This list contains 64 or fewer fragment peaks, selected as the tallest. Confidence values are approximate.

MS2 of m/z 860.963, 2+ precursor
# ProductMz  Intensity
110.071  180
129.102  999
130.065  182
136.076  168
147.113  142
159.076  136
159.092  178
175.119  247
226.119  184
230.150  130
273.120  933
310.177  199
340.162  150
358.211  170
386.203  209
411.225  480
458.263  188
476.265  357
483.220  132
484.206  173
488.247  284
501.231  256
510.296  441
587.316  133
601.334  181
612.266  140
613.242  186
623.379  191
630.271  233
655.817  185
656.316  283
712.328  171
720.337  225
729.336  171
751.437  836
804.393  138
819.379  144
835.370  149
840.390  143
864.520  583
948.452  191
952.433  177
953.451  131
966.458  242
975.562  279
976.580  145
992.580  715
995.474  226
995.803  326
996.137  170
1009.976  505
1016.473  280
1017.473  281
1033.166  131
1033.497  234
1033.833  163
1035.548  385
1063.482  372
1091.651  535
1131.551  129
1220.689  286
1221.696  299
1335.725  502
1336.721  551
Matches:
#1 TGNLDEVQIGAIVTYK	0.99
Modified residues: none
Chemical formula: C76H125N19O26
Monoisotopic mass: 1719.9043 Da
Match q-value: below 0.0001
Species: Cellulophaga lytica
Measured neutral mass: 1719.911 Da
Matched peaks: 129.102 (y1-H2O), 273.120 (b3), 751.437 (y7), 992.580 (y9), 864.520 (y8), 1336.721 (y12 isotope), 1091.651 (y10), 1335.725 (y12), 411.225 (y3), 510.296 (y4), 1221.696 (y11 isotope), 1220.689 (y11), 501.231 (b5), 630.271 (b6), 386.203 (b4), 310.177 (y2), 623.379 (y5), 613.242 (b6-NH3), 484.206 (b5-NH3), 729.336 (b7), 358.211 (a4), 136.076 (Y immonium), 147.113 (y1), 612.266 (b6-H2O), 159.076 (b2), 483.220 (b5-H2O), 953.451 (b9-NH3)

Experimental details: The study covers Cellulophaga lytica and Pseudosulfitobacter pseudonitzschiae. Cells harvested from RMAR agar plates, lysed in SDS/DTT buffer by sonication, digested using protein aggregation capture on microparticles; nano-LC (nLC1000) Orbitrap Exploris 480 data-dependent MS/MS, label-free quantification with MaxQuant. Sample conditions: material: cells from agar colonies; medium: RMAR agar (1.2% agar). The peptides come from proteins digested with trypsin. Instrument and fragmentation method: Orbitrap Exploris 480, HCD.